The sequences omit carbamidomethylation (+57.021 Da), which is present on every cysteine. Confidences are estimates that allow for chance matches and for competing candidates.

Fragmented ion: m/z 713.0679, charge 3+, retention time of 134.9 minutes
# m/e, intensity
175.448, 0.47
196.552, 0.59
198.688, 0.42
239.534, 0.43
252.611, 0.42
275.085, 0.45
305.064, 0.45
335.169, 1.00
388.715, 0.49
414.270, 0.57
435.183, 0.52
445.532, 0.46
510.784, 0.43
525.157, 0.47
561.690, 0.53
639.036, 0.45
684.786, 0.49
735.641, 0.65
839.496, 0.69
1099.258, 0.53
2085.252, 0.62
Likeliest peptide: ESAFVIPGPTLVSPVQTPIGK 0.60
Measured neutral mass: 2136.182 Da
Fragment annotation:
y4	414.270
b4	435.183
y8	839.496

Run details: Source species: Sparus aurata. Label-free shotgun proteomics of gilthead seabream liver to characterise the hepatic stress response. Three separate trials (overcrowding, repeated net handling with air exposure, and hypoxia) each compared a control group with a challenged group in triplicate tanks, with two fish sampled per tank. Proteins were subjected to digestion with trypsin. Acquisition instrument: Q Exactive.